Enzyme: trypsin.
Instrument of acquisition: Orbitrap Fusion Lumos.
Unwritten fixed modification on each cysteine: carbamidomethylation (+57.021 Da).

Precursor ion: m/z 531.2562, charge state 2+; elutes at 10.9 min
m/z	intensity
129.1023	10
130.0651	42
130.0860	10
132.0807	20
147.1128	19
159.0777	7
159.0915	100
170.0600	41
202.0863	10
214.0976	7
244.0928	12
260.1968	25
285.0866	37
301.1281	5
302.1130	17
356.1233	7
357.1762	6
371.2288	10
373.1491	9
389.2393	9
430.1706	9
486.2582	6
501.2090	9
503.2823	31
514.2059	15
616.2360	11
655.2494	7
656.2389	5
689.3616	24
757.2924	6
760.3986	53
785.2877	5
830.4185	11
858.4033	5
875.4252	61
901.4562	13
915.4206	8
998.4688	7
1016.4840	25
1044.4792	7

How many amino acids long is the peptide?
Residue count: 8.

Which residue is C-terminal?
K, lysine.

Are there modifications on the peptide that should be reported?
No reportable modification.

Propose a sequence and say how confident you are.
1. WDAWNELK (confidence 0.99)

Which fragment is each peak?
- y(1), 147.1128
- y(2), 260.1968
- y(3), 389.2393
- y(4), 503.2823
- y(5), 689.3616
- y(6), 760.3986
- y(7), 875.4252
- b(2), 302.1130
- b(3), 373.1491
- y(1)-H2O, 129.1023
- y(1)-NH3, 130.0860
- y(3)-H2O, 371.2288
- y(4)-NH3, 486.2582
- y(7)-NH3, 858.4033
- b(6)-NH3, 785.2877
- int. NE, 244.0928
- int. WN, 301.1281
- int. NEL, 357.1762
- int. WNE, 430.1706
- int. AWNE, 501.2090
- imm W, 159.0915

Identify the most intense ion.
m/z 159.0915 is labelled imm W, which refers to the immonium ion of tryptophan.